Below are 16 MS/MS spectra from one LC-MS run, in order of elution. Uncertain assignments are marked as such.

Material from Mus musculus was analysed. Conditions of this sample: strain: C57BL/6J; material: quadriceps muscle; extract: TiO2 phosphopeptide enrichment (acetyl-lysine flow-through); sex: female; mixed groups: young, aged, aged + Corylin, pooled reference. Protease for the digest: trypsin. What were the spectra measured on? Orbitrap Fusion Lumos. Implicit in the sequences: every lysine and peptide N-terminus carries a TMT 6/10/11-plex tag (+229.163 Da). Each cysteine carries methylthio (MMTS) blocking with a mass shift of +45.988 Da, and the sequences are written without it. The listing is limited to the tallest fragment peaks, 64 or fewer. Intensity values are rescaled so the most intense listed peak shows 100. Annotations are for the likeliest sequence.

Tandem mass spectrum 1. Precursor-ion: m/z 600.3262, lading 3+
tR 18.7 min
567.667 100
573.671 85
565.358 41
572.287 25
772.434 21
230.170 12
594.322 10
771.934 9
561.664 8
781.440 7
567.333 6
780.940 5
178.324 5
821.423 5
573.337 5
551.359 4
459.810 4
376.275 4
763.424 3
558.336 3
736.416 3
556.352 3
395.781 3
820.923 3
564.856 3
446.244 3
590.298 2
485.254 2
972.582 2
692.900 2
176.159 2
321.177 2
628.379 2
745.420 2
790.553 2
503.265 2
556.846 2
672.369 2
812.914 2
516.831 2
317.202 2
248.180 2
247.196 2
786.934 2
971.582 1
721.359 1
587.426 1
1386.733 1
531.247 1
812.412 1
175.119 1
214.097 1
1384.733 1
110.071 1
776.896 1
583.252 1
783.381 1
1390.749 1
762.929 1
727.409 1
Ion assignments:
230.170,whole tag
317.202,b1
376.275,y1
395.781,y3(2+)
446.244,b2
459.810,y4(2+)
485.254,b3-H2O
503.265,b3
516.831,y5(2+)
556.846,y6-NH3(2+)
565.358,y6(2+)
567.667,parent-H3PO4(3+)
572.287,b4-H3PO4
594.322,parent-H2O(3+)
628.379,y8-H3PO4(2+)
692.900,y9-H3PO4(2+)
783.381,b6-H3PO4
790.553,y3
Proposed peptide: SEGS[Phospho]PNQGKK
Probability correct: 99%
Mass error: -1.5 ppm | Explained intensity: 50%

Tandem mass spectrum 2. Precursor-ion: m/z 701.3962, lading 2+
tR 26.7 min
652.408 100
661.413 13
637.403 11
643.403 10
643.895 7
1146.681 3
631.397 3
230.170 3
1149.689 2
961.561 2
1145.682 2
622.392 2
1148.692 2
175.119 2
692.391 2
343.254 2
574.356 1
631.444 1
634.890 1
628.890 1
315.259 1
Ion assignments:
175.119,y1
230.170,whole tag
315.259,a1
343.254,b1
631.397,internal SSKV
631.444,y3
652.408,parent-H3PO4(2+)
692.391,parent-H2O(2+)
961.561,y7-H3PO4
Proposed peptide: LS[Phospho]SSSKVR
Probability correct: 25%
Also possible: LSSSS[Phospho]KVR 20%; LSS[Phospho]SSKVR 20%; LSSS[Phospho]SKVR 20%

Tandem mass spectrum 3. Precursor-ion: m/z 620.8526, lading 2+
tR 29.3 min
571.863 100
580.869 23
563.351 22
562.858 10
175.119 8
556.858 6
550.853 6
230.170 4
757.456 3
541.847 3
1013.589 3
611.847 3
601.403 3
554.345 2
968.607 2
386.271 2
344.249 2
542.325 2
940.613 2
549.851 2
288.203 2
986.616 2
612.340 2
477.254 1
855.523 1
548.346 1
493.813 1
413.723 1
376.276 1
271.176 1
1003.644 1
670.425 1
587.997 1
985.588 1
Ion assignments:
175.119,y1
230.170,whole tag
271.176,y2-NH3
288.203,y2
386.271,b1
477.254,b6(2+)
542.325,b3-H3PO4
571.863,parent-H3PO4(2+)
601.403,y5
611.847,parent-H2O(2+)
612.340,parent-NH3(2+)
670.425,y6-H3PO4
757.456,y7-H3PO4
855.523,b6-H3PO4
968.607,b7-H3PO4
Proposed peptide: RSS[Phospho]TIVLR
Probability correct: 75%
Also possible: RS[Phospho]STIVLR 20%

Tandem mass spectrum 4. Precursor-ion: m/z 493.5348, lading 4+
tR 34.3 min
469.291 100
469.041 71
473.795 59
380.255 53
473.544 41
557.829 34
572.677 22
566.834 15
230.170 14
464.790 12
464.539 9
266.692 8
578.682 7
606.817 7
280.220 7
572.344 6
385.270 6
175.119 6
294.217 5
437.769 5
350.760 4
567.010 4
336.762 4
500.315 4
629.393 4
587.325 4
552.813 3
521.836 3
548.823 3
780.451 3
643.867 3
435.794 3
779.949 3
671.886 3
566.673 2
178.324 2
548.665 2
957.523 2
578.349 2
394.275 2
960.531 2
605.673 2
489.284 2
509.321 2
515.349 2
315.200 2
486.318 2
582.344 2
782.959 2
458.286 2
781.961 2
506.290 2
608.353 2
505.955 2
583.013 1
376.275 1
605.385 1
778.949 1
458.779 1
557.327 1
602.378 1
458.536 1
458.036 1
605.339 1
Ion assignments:
175.119,y1
230.170,whole tag
266.692,y2(2+)
294.217,b1(2+)
315.200,y3-NH3(2+)
350.760,b2(2+)
380.255,y4(2+)
385.270,b3-H3PO4(2+)
435.794,b4-H3PO4(2+)
437.769,y5(2+)
469.041,parent-H3PO4(4+)
469.291,parent-H3PO4(4+) M+1
489.284,parent-NH3(4+)
500.315,b5-H3PO4(2+)
515.349,y2-NH3
552.813,y7(2+)
557.829,b6-H3PO4(2+)
587.325,y8-H3PO4(2+)
606.817,b6(2+)
629.393,y3-NH3
643.867,y9-H3PO4(2+)
Proposed peptide: KIS[Phospho]TEDINKR
Probability correct: 90%
Also possible: KIST[Phospho]EDINKR 5%
Mass error: -3.5 ppm | Explained intensity: 58%

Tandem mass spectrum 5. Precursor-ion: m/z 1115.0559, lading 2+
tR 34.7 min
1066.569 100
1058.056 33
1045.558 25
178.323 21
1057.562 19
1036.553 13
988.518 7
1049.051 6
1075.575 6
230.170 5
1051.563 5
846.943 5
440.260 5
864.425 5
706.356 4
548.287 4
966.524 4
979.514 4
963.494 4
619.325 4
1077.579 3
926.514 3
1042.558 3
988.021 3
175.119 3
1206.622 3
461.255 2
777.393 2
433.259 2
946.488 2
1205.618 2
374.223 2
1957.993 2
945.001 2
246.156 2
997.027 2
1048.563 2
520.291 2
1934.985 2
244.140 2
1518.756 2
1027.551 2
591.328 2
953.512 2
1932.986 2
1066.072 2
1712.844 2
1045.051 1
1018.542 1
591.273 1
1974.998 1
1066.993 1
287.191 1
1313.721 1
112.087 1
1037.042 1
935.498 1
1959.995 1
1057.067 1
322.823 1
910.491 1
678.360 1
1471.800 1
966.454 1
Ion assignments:
112.087,imm R-NH3
175.119,y1
230.170,whole tag
244.140,y2-H3PO4
287.191,b1
374.223,b2
433.259,a3
440.260,y4-H3PO4
461.255,b3
520.291,a4
548.287,b4
591.328,a5
619.325,b5
678.360,a6
706.356,b6
777.393,b7
864.425,b8
926.514,y9-H3PO4
935.498,b18-H2O(2+)
963.494,b9
1066.072,parent-H3PO4(2+)
1205.618,b11
1206.622,b11 M+1
Proposed peptide: GSSSASASVIEGSSVRPVS[Phospho]R
Probability correct: 70%
Also possible: GSSSASASVIEGS[Phospho]SVRPVSR 10%; GSSSASASVIEGSS[Phospho]VRPVSR 10%

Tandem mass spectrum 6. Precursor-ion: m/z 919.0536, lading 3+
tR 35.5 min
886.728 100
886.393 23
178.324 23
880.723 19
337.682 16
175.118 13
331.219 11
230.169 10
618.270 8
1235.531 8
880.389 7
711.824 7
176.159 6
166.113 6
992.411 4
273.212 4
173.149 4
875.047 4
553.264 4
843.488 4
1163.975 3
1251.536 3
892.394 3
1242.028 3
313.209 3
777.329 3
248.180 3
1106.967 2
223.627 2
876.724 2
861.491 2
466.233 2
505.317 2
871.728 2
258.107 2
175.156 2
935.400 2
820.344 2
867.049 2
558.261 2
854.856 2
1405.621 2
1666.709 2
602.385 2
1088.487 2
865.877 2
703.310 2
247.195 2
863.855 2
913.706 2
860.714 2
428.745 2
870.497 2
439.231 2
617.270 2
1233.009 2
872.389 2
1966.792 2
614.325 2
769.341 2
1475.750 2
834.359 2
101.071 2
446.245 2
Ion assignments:
166.113,y2(2+)
175.118,y1
223.627,y3(2+)
230.169,whole tag
258.107,internal AAD
313.209,y2-H2O
331.219,y2
337.682,y5(2+)
446.245,y3
466.233,y8(2+)
553.264,y10(2+)
558.261,y4-NH3
618.270,b9-H3PO4(2+)
703.310,y13-NH3(2+)
711.824,y13(2+)
769.341,y14(2+)
820.344,b13-H3PO4(2+)
863.855,b14-H3PO4(2+)
886.393,parent-H3PO4(3+)
992.411,b17-H3PO4(2+)
1088.487,y10-NH3
1163.975,b20-H3PO4(2+)
1235.531,b9-H3PO4
1242.028,b21-H3PO4(2+)
1405.621,y13-NH3
Proposed peptide: SRENS[Phospho]VCSDTSESSAADVEDRR
Probability correct: 45%
Also possible: SRENSVCS[Phospho]DTSESSAADVEDRR 35%; S[Phospho]RENSVCSDTSESSAADVEDRR 10%

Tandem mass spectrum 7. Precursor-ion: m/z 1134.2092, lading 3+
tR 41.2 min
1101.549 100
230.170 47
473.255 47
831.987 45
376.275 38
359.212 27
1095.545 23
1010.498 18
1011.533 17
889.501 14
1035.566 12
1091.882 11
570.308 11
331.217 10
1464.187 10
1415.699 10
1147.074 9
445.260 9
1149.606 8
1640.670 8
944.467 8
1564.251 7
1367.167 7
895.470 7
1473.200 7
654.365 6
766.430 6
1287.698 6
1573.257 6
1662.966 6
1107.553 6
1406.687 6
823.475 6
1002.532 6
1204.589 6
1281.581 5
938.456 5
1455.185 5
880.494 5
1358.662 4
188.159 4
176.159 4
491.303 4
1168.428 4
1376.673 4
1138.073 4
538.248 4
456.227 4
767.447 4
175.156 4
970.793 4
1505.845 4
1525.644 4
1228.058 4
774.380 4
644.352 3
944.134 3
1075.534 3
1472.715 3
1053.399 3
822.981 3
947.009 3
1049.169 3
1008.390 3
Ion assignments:
230.170,whole tag
331.217,a1
359.212,b1
376.275,y1
445.260,a2
456.227,b2-NH3
473.255,b2
491.303,y2
538.248,internal PPVED
570.308,b3
644.352,y9-H2O(2+)
654.365,y3
766.430,b5
767.447,y4
822.981,y10-H2O(2+)
823.475,y10-NH3(2+)
831.987,y10(2+)
880.494,y11-H2O(2+)
889.501,y11(2+)
895.470,b6
947.009,y12(2+)
1002.532,y13-H2O(2+)
1010.498,b7
1011.533,y13(2+)
1035.566,y7
1101.549,parent-H3PO4(3+)
1147.074,y16-H3PO4(2+)
1149.606,y8
1204.589,y17-H3PO4(2+)
1281.581,b10-H3PO4
1287.698,y9-H2O
1367.167,y20-H3PO4(2+)
1415.699,y21-H3PO4(2+)
1464.187,b22-H3PO4(2+)
1472.715,y22-H3PO4(2+)
1525.644,b12-H3PO4
1640.670,b13-H3PO4
1662.966,y10
Proposed peptide: ENPPVEDS[Phospho]SDEDDKRNPGNLYDK
Probability correct: 50%
Also possible: ENPPVEDSS[Phospho]DEDDKRNPGNLYDK 45%

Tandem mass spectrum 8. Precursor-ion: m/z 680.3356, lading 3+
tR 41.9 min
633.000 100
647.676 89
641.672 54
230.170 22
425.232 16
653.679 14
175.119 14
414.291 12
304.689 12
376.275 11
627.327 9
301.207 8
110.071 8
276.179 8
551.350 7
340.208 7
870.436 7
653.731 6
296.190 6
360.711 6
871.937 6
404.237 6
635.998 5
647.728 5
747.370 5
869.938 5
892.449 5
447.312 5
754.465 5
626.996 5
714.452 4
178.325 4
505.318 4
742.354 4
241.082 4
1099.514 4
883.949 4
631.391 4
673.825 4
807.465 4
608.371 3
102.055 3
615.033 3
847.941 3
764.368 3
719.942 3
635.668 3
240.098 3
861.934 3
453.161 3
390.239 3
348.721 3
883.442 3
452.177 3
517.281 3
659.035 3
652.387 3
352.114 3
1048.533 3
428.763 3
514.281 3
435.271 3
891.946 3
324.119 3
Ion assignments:
102.055,imm E
110.071,imm H
175.119,y1
230.170,whole tag
276.179,b3(2+)
296.190,y4(2+)
301.207,b1
304.689,b4(2+)
340.208,b5(2+)
360.711,y5(2+)
404.237,b6(2+)
414.291,b2
425.232,y6(2+)
435.271,y3
551.350,b3
608.371,b4
647.676,parent-H3PO4(3+)
764.368,y13-H3PO4(2+)
807.465,b6
883.949,b14-H3PO4(2+)
Proposed peptide: ALHGAQTS[Phospho]DEERFLR
Probability correct: 70%
Also possible: ALHGAQT[Phospho]SDEERFLR 25%

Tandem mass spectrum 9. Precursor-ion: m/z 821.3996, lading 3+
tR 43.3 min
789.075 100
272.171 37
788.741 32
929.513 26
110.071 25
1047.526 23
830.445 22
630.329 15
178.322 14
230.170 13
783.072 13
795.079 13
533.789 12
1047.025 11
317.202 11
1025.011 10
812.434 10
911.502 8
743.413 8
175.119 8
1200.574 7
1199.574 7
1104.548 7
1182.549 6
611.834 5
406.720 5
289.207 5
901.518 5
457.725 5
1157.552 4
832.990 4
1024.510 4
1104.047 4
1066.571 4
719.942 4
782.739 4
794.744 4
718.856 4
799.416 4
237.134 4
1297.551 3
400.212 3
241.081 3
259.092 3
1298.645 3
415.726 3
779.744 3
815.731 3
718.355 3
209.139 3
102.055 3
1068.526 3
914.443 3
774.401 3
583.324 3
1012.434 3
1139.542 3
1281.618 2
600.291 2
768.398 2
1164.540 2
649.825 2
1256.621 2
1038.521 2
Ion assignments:
102.055,imm E
110.071,imm H
175.119,y1
209.139,internal VH-CO
230.170,whole tag
237.134,internal VH
272.171,y2
289.207,a1
317.202,b1
400.212,y7-H3PO4(2+)
457.725,y8-H3PO4(2+)
533.789,b8(2+)
583.324,b9(2+)
600.291,y11-H3PO4(2+)
611.834,b10(2+)
630.329,b4
649.825,y12-H3PO4(2+)
718.355,y13-H3PO4(2+)
718.856,y13-H3PO4(2+) M+1
743.413,b5
774.401,b13-H2O(2+)
788.741,parent-H3PO4(3+)
799.416,y7-H3PO4
812.434,b6-H2O
815.731,parent-NH3(3+)
830.445,b6
901.518,a7
911.502,b7-H2O
914.443,y8-H3PO4
929.513,b7
1024.510,y19-H3PO4(2+)
1025.011,y19-H3PO4(2+) M+1
1047.025,b18-H3PO4(2+)
1047.526,b18-H3PO4(2+) M+1
1066.571,b8
1199.574,y11-H3PO4
1200.574,y11-H3PO4 M+1
1297.551,y11
1298.645,y12-H3PO4
Proposed peptide: SPSEISVHVGIDDTSRNS[Phospho]PR
Probability correct: 90%
Mass error: -1.3 ppm | Explained intensity: 62%

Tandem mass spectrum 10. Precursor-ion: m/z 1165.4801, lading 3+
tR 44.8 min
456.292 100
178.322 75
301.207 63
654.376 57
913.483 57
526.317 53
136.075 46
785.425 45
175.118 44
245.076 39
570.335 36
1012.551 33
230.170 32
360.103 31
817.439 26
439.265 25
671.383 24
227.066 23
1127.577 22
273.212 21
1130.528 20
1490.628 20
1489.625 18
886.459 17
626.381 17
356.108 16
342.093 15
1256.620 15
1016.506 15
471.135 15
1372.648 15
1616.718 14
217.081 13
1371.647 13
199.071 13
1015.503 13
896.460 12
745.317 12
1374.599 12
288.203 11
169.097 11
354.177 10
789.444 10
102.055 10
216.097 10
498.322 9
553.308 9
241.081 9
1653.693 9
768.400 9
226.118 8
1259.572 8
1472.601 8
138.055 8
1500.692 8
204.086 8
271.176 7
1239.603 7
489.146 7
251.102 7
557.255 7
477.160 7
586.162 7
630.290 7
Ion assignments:
102.055,imm E
136.075,imm Y
169.097,internal PA
175.118,y1
216.097,internal NT
217.081,internal ED-CO
226.118,internal PQ
227.066,internal ED-H2O
230.170,whole tag
245.076,internal ED
271.176,y2-NH3
273.212,a1
288.203,y2
301.207,b1
342.093,internal DED-H2O
354.177,internal PQQ
360.103,internal DED
439.265,y4-NH3
456.292,y4
489.146,internal EDED
498.322,a3
526.317,b3
553.308,y5-NH3
570.335,y5
626.381,a4
654.376,b4
671.383,y6
768.400,y7-NH3
785.425,y7
789.444,a5
817.439,b5
886.459,b6-H3PO4
896.460,y8-NH3
913.483,y8
1012.551,y9
1015.503,b7-H3PO4
1016.506,b7-H3PO4 M+1
1127.577,y10
1130.528,b8-H3PO4
1239.603,y11-NH3
1256.620,y11
1259.572,b9-H3PO4
1371.647,y12
1372.648,y12 M+1
1374.599,b10-H3PO4
1489.625,b11-H3PO4
1490.628,b11-H3PO4 M+1
1500.692,y13
Proposed peptide: APQQYS[Phospho]EDEDDYEDEDEDVQNTNPAIR
Probability correct: 99%
Mass error: +0.8 ppm | Explained intensity: 84%

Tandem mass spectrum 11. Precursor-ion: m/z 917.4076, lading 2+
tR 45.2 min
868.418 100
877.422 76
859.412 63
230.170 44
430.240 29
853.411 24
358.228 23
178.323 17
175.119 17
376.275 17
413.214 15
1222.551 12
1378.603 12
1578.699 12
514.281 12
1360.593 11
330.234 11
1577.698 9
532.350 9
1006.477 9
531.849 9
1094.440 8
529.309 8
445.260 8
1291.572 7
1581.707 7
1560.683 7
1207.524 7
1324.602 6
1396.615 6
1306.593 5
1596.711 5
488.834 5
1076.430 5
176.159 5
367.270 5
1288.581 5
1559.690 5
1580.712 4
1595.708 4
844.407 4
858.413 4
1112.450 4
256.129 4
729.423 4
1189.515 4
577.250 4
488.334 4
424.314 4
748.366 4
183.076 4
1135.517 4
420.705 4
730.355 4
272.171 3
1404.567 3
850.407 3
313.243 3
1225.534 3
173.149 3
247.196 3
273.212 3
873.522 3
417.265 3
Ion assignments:
175.119,y1
230.170,whole tag
256.129,internal PSA
330.234,a1
358.228,b1
413.214,y4-NH3
417.265,a2
430.240,y4
445.260,b2
514.281,b3-H3PO4
529.309,y5
729.423,y7
730.355,b5-H3PO4
858.413,b6-H3PO4
868.418,parent-H3PO4(2+)
1006.477,y9
1094.440,b8-H3PO4
1135.517,y10
1207.524,b9-H3PO4
1222.551,y11
1291.572,y12-H3PO4
1306.593,b10-H3PO4
1378.603,y13-H3PO4
1404.567,b10
Proposed peptide: QSS[Phospho]SEQCSIVPSAR
Probability correct: 98%
Mass error: +0.3 ppm | Explained intensity: 48%

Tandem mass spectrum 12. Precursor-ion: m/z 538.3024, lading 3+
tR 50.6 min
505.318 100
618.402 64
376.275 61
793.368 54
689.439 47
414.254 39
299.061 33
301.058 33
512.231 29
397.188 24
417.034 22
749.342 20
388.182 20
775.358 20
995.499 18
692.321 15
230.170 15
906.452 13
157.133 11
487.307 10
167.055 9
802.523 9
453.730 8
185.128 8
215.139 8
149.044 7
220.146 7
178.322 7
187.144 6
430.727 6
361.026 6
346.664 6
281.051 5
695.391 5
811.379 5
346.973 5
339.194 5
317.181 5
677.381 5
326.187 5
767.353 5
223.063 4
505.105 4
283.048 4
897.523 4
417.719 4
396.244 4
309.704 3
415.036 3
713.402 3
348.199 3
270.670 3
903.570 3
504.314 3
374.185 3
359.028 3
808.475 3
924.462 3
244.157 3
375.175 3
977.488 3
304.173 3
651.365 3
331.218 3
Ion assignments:
157.133,internal LA-CO
185.128,internal LA
187.144,internal TL-CO
215.139,internal TL
230.170,whole tag
244.157,y2-H2O(2+)
309.704,y3(2+)
331.218,b1
376.275,y1
414.254,b2-H3PO4
487.307,y2-H2O
505.318,y2
512.231,b2
618.402,y3
689.439,y4
692.321,b4-H2O
713.402,b5-H3PO4
793.368,b5-H2O
802.523,y5
811.379,b5
897.523,b7-H3PO4
903.570,y6
906.452,b6-H2O
924.462,b6
977.488,b7-H2O
995.499,b7
Proposed peptide: TT[Phospho]PTTLALEK
Probability correct: 98%
Mass error: -2.3 ppm | Explained intensity: 63%

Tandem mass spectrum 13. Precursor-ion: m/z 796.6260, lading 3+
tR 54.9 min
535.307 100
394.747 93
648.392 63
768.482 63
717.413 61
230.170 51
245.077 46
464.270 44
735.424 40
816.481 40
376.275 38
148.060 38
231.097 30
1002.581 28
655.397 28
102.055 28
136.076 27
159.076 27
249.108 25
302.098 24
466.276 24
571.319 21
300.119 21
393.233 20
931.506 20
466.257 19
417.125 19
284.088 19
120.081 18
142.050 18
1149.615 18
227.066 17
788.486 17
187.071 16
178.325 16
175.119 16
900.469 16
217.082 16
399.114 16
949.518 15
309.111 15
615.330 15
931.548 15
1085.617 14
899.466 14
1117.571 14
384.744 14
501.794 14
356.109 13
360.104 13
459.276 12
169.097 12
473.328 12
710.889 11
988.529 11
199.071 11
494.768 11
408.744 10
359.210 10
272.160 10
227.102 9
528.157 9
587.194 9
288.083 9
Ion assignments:
102.055,imm E
136.076,imm Y
148.060,y1
230.170,whole tag
231.097,y2-H2O
249.108,y2
284.088,internal DGE-H2O
288.083,internal GDD
302.098,internal DGE
360.104,internal DED
393.233,b1
417.125,internal DGED
464.270,b2
535.307,b3
648.392,b4
717.413,b5-H3PO4
816.481,b6-H3PO4
931.506,b7-H3PO4
988.529,b8-H3PO4
1117.571,b9-H3PO4
Proposed peptide: YAALS[Phospho]VDGEDEDEGDDCTE
Probability correct: 99%
Mass error: +0.7 ppm | Explained intensity: 43%

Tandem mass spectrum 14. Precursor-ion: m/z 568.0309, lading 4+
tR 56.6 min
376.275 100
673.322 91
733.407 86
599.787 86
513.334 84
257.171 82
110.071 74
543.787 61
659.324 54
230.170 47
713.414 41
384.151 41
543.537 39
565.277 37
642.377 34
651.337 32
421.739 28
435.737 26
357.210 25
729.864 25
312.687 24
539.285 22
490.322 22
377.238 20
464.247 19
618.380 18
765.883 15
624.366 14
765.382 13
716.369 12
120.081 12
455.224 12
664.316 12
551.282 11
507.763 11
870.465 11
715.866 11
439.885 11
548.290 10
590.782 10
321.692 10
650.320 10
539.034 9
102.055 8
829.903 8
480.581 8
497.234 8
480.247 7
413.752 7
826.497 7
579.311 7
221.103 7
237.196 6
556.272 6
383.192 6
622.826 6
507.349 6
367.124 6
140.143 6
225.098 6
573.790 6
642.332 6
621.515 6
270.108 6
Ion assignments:
102.055,imm E
110.071,imm H
120.081,imm F
230.170,whole tag
257.171,y2(2+)
312.687,y3-H2O(2+)
321.692,y3(2+)
357.210,y4(2+)
376.275,y1
377.238,b1
413.752,y5(2+)
435.737,b5(2+)
464.247,b6(2+)
490.322,b2
507.763,b7(2+)
513.334,y2
543.537,parent-H3PO4(4+)
543.787,parent-H3PO4(4+) M+1
556.272,b8-H2O(2+)
565.277,b8(2+)
579.311,y8-H3PO4(2+)
599.787,b9-H3PO4(2+)
618.380,b3
622.826,y9-H3PO4(2+)
624.366,y3-H2O
642.377,y3
651.337,y10-H3PO4(2+)
673.322,b10-H3PO4(2+)
713.414,y4
729.864,b11-H3PO4(2+)
733.407,b4
765.382,b12-H3PO4(2+)
765.883,b12-H3PO4(2+) M+1
826.497,y5
829.903,b13-H3PO4(2+)
870.465,b5
Proposed peptide: FLQDHGSDS[Phospho]FLAEHK
Probability correct: 98%
Mass error: -1.6 ppm | Explained intensity: 78%

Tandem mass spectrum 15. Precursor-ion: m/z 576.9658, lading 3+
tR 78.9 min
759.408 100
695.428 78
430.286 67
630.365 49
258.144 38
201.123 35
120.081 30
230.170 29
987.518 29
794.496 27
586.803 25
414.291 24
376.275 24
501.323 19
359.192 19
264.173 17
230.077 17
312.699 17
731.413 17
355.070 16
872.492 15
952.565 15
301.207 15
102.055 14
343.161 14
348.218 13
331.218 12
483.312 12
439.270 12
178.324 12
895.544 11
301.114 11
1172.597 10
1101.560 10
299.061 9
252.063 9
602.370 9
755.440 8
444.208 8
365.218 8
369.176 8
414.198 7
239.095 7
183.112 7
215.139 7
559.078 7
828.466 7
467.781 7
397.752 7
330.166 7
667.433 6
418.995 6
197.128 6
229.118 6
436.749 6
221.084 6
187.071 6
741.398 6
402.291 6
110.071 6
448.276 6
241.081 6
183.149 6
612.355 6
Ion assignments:
102.055,imm E
230.170,whole tag
376.275,y1
414.291,b2
483.312,b3-H2O
501.323,b3
987.518,b7
1172.597,b9
Proposed peptide: IASDEEIQGT[Phospho]K
Probability correct: 70%
Also possible: IASEDEIQGT[Phospho]K 20%

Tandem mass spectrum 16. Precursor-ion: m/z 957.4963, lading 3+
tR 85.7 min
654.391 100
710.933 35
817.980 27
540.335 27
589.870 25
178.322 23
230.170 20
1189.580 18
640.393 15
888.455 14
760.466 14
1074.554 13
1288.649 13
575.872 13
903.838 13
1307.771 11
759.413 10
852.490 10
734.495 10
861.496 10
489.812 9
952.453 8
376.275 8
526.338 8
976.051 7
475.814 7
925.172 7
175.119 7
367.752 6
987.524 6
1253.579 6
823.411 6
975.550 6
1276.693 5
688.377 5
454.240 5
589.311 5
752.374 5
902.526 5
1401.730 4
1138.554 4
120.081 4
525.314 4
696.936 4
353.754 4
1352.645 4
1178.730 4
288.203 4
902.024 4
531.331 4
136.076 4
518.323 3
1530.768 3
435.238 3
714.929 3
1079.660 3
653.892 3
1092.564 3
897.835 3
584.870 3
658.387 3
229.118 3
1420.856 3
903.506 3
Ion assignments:
120.081,imm F
136.076,imm Y
175.119,y1
229.118,internal VE
230.170,whole tag
288.203,y2
367.752,b2(2+)
435.238,y3
489.812,b4(2+)
531.331,b5-H2O(2+)
540.335,b5(2+)
589.311,y5-H3PO4
589.870,b6(2+)
654.391,b7(2+)
710.933,b8(2+)
734.495,b2
752.374,y6-H3PO4
760.466,b9(2+)
817.980,b10(2+)
823.411,y7-H3PO4
852.490,b11-H2O(2+)
861.496,b11(2+)
902.024,b12-H2O(2+)
902.526,b12-H2O(2+) M+1
952.453,y8-H3PO4
975.550,b13(2+)
976.051,b13(2+) M+1
1079.660,b5
1138.554,y10-H3PO4
1178.730,b6
1253.579,y11-H3PO4
1307.771,b7
1352.645,y12-H3PO4
1420.856,b8
Proposed peptide: FKPFTVEIVDSVEAYAT[Phospho]M[Oxidation]LR
Probability correct: 99%
Mass error: -2.5 ppm | Explained intensity: 64%